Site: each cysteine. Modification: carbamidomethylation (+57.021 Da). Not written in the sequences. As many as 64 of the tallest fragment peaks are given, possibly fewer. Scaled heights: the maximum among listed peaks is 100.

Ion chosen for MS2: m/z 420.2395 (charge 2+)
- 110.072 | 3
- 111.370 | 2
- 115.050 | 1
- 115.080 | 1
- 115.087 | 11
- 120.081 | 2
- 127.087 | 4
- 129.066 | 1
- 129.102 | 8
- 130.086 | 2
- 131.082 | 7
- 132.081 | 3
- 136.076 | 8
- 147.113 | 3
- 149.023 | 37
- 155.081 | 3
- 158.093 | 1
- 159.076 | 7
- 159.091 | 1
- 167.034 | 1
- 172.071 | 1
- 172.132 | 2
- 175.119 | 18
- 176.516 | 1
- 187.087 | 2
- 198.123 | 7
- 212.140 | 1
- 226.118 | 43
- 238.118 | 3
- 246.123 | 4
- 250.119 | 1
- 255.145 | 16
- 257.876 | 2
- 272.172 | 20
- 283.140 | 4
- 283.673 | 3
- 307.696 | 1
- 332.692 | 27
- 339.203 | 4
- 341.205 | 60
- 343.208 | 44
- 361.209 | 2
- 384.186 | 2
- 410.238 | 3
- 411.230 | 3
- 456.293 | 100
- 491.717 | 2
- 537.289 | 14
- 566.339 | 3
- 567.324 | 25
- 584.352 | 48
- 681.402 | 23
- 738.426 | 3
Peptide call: TGPQLAPR (0.99)
Modified residues: none; Matched intensity: 79%; Protein match: FHF complex subunit HOOK-interacting protein 1A (FHIP1A, Q05DH4); Position in protein: 562-569; Order not fixed by the main ion series: none
Annotation: internal GP-CO 127.09 | a2 131.08 | internal GP 155.08 | y1-NH3 158.09 | b2 159.08 | y1 175.12 | internal PQ-CO 198.12 | internal PQ 226.12 | b3-H2O 238.12 | y2-NH3 255.15 | y2 272.17 | internal GPQ 283.14 | y6-NH3 2+ 332.69 | internal PQL 339.20 | y6 2+ 341.21 | y3 343.21 | b4 384.19 | internal PQLA 410.24 | p-H2O 2+ 411.23 | y4 456.29 | y5-NH3 567.32 | y5 584.35 | y6 681.40 | y7 738.43

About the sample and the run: Organism of origin: Homo sapiens. The protease here was trypsin. Ion dissociation was performed by HCD.